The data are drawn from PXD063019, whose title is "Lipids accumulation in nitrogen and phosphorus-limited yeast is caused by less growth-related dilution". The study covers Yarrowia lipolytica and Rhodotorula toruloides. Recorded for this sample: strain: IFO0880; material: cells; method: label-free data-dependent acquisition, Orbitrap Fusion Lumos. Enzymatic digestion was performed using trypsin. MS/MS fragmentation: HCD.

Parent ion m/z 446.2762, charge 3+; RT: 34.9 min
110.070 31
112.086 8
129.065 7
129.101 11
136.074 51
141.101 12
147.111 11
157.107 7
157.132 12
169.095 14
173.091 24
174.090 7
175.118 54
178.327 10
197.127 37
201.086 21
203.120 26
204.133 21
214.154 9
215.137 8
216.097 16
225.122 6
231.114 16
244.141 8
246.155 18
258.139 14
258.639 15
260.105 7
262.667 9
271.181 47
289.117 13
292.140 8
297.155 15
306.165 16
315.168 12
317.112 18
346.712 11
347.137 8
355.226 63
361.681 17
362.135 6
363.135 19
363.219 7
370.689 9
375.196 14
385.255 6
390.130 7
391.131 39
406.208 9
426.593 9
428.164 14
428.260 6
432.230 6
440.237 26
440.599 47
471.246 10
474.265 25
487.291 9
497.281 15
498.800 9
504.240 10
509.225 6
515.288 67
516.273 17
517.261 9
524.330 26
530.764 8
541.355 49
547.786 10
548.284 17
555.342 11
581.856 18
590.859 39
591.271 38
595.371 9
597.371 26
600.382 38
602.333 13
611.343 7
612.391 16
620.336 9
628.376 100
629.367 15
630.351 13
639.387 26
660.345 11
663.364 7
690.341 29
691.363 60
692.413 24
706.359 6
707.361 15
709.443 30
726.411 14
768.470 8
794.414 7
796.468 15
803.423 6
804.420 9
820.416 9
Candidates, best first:
* RALSSLPAPIRR, doubtful
* RAISSLPAPLRR, doubtful
* RAISSLPAPIRR, doubtful
The I/L forms fit the peaks equally well.
Peak labels (best match): 628.376 b6; 515.288 b5; 355.226 y6++; 175.118 y1; 541.355 y4; 271.181 y4++; 440.599 parent-NH3+++; 590.859 y11++; 600.382 a6; 709.443 y6; 524.330 y4-NH3; 692.413 y6-NH3; 581.856 b11++; 612.391 y5; 796.468 b8; 497.281 b5-H2O; 346.712 y6-NH3++; 555.342 y10++; 595.371 y5-NH3; 262.667 y4-NH3++; 498.800 y9++; 768.470 a8; 112.086 imm. R-NH3; 157.107 y1-H2O; 611.343 b6-NH3; 363.219 b7++; 428.260 b4
Probably co-isolated: QLGPHIVSEEAR (3+, m/z 445.90): 246.155 y2; 375.196 y3; 504.240 y4; 591.271 y5; 690.341 y6; 803.423 y7